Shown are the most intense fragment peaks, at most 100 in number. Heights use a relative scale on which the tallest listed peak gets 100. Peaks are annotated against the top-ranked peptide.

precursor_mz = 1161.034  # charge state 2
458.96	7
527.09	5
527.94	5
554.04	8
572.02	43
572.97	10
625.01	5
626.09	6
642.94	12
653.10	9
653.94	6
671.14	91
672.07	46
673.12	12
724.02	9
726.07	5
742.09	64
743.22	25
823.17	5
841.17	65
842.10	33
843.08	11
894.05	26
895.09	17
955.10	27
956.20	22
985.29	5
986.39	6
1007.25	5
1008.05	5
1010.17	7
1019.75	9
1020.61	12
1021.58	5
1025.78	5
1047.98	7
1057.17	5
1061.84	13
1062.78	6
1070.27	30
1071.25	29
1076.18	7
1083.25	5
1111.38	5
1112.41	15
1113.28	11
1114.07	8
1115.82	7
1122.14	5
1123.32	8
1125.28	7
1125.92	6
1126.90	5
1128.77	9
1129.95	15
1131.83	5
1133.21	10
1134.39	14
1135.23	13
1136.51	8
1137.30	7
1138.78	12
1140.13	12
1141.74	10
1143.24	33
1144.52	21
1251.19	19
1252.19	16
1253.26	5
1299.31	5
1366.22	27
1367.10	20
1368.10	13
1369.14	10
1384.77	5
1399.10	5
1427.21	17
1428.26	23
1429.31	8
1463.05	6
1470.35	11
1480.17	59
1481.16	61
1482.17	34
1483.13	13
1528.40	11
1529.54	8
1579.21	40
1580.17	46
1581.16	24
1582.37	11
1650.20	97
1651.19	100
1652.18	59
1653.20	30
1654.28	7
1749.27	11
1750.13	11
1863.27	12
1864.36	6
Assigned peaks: y7 at 894.05 | y8 at 1007.25 | y10 at 1251.19 | y11 at 1366.22 | y12 at 1480.17 | y13 at 1579.21 | b4 at 458.96 | b5 at 572.02 | b6 at 671.14 | b7 at 742.09 | b8 at 841.17 | b9 at 955.10 | b10 at 1070.27 | b13 at 1427.21 | b14 at 1528.40 | b5-H2O at 554.04 | b6-H2O at 653.10 | b7-H2O at 724.02 | b8-H2O at 823.17 | a6 at 642.94 | b5 isotope at 572.97 | b6 isotope at 672.07 | b7 isotope at 743.22 | b8 isotope at 842.10 | y7 isotope at 895.09 | y10 isotope at 1252.19 | y11 isotope at 1367.10 | b14 isotope at 1529.54 | y13 isotope at 1580.17
Proposed sequence: DDVELVAVNDPFITTDYMTY
Estimated confidence: 99%
Modifications: none
Calculated monoisotopic mass: 2320.0457 Da
Explained intensity: 44%
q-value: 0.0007
Neutral mass: 2320.053 Da
Cleavage: one end was not made by the enzyme

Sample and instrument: Untargeted LC-MS runs of samples labelled Opuntia (prickly pear cactus), in two groups coded E and EndoR that were acquired on different occasions. Digestion was done with trypsin. Frag. method: CID. The fragment scans are low resolution (about ±0.5 m/z).